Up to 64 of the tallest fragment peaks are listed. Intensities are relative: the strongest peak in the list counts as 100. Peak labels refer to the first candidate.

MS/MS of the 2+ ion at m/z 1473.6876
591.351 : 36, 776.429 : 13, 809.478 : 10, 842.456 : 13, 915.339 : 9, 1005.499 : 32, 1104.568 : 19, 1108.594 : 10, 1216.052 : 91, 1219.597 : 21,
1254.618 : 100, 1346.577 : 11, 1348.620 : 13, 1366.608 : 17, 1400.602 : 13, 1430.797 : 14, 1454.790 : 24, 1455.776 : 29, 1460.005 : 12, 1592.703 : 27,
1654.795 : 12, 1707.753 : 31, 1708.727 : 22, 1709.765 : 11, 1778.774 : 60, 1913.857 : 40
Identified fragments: 591.351 y5+, 776.429 y7+ +NA, 1005.499 y9+ +ND, 1104.568 y10+ +V, 1219.597 y11+ +D, 1348.620 y12+ +E, 1592.703 y14+ +DE, 1707.753 y15+ +D, 1778.774 y16+ +A, 1216.052 y22++, 1366.608 y25++ +SVD, 1709.765 b16-H2O+
Ranked matches:
* TLSVDPAWANLADDEEDVNDNAPAYIK	0.90
PTMs: none
Calculated mass: 2945.3567 Da
Error: +1.3 ppm

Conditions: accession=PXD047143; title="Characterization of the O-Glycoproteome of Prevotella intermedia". The sample originates from Prevotella intermedia ATCC 25611 = DSM 20706. Sample conditions: strain: ATCC 25611. Digestion was done with trypsin. Data were collected with CID fragmentation on Orbitrap Fusion Lumos.